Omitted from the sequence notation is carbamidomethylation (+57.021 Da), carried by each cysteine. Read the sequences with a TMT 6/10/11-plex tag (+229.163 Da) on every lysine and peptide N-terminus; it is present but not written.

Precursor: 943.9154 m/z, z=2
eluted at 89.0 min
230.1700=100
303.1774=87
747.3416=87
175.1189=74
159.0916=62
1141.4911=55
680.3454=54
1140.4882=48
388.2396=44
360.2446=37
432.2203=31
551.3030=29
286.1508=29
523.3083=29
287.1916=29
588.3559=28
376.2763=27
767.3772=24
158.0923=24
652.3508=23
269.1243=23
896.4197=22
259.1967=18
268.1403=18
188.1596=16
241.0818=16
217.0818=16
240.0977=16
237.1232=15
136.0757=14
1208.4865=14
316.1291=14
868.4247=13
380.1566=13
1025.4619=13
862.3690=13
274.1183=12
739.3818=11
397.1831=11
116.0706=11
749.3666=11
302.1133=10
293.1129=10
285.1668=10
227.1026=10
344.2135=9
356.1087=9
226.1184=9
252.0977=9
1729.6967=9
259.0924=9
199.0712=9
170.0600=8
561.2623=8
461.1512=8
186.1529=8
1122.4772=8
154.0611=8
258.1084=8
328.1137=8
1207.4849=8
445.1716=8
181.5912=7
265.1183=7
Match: GTYESEEDWEEQR
Confidence: very high
Other contenders: none close
PTMs: only the fixed ones
Formula: C77[13C]4H116N19[15N]O32
Theoretical neutral mass: 1885.8169 Da
Precursor mass error: -0.3 ppm
Bond coverage: 12 of 12
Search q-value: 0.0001
Neutral mass: 1885.816 Da
Matched peaks: y1 (175.1189), y2 (303.1774), y3 (432.2203), y4 (561.2623), y5 (747.3416), y6 (862.3690), y9 (1207.4849), b1 (287.1916), b2 (388.2396), b3 (551.3030), b4 (680.3454), b5 (767.3772), b6 (896.4197), b7 (1025.4619), b8 (1140.4882), y1-NH3 (158.0923), y2-H2O (285.1668), y2-NH3 (286.1508), b5-H2O (749.3666), b8-H2O (1122.4772), a1 (259.1967), a2 (360.2446), a3 (523.3083), a4 (652.3508), a5 (739.3818), a6 (868.4247), internal ES-H2O (199.0712), internal ES (217.0818), internal TY-CO (237.1232), internal EQ-H2O (240.0977), internal EE-H2O (241.0818), internal EQ (258.1084), internal EE (259.0924), internal TY (265.1183), internal DW-CO (274.1183), internal YE (293.1129), internal DW (302.1133), internal WE (316.1291), internal WEE (445.1716), internal SEED (461.1512), imm. Y (136.0757), imm. W (159.0916), tag ion (230.1700), b8 isotope (1141.4911)

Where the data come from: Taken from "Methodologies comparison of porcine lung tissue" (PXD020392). Taxon: Sus scrofa domesticus. Experimental condition: material: lung tissue; tmt mix: control and hydrogen sulfide inhalation lung samples; fraction: fraction 4. Proteolysis: trypsin. MS instrument: Orbitrap Fusion Lumos | fragmentation: HCD.